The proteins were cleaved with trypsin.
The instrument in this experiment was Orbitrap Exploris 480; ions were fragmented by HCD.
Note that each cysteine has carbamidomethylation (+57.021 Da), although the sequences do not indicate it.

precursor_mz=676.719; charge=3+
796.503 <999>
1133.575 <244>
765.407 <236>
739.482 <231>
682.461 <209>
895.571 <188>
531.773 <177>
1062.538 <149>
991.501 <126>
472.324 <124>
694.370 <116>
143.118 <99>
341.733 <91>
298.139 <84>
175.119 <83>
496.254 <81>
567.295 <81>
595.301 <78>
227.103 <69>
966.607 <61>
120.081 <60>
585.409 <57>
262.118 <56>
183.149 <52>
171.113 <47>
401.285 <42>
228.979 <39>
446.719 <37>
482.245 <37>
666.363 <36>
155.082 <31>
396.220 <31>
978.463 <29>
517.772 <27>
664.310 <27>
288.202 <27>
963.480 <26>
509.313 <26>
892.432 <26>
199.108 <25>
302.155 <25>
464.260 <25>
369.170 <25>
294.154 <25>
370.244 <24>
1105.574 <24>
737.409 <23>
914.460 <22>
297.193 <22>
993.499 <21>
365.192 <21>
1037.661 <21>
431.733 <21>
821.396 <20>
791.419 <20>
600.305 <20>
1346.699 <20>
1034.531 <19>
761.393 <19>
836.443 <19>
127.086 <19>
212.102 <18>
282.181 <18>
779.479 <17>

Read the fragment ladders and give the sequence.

The uncharged mass of the precursor at m/z 676.719 (3+) is 2027.135 Da.

y series, read from the C-terminus, beginning at water plus a proton (19.018):
y1 175.119: +156.101 = R
y2 288.202: +113.083 = L/I
y3 401.285: +113.083 = L/I
y4 472.324: +71.039 = A
y5 585.409: +113.085 = L/I
y6 682.461: +97.052 = P
y7 739.482: +57.021 = G
y8 796.503: +57.021 = G
y9 895.571: +99.068 = V
y10 966.607: +71.036 = A
MH+ exceeds the last y ion by 1061.54, corresponding to a gap (residues unknown)

With a proton (1.007) as the starting point, the b ladder from the N-terminus reads:
b2 171.113: +170.106 = a gap (could be A + V, or G + L/I, in either order)
b3 302.155: +131.042 = M
b(n) 595.301: +293.146 = a gap (could be H + R, in either order)
b(n) 694.370: +99.069 = V
b(n) 765.407: +71.037 = A
b(n) 991.501: +226.094 = a gap (could be E + P, in either order)
b(n) 1062.538: +71.037 = A
b(n) 1133.575: +71.037 = A
b(n) 1346.699: +213.124 = a gap (could be G + R, or N + V, in either order)

Putting the steps together: {170.106}M{293.146}VA{226.094}AAVGGPLALLR. This is not a full sequence. L stands for leucine or isoleucine, which have the same mass.

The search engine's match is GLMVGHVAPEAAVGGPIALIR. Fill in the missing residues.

The gap of 170.106 is GL, calculated 170.106.
The gap of 293.146 is VGH, calculated 293.149.
The gap of 226.094 is PE, calculated 226.095.
Total: 2027.135 Da calculated, 2027.135 Da from the precursor.

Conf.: firm
Matched peaks: 127.086 GP-CO internal, 143.118 a2, 155.082 GP internal, 171.113 b2, 175.119 y1, 199.108 PE-CO internal, 212.102 GGP internal, 227.103 PE internal, 282.181 PIA internal, 288.202 y2, 294.154 VGH internal, 298.139 APE internal, 302.155 b3, 341.733 y6++, 365.192 GHVA internal, 370.244 y7++, 401.285 y3, 431.733 b9++, 472.324 y4, 496.254 b10++, 531.773 b11++, 567.295 b12++, 585.409 y5, 595.301 b6, 682.461 y6, 694.370 b7, 737.409 a8, 739.482 y7, 765.407 b8, 779.479 y8-NH3, 796.503 y8, 895.571 y9, 966.607 y10, 991.501 b10, 1062.538 b11, 1105.574 a12, 1133.575 b12, 1346.699 b15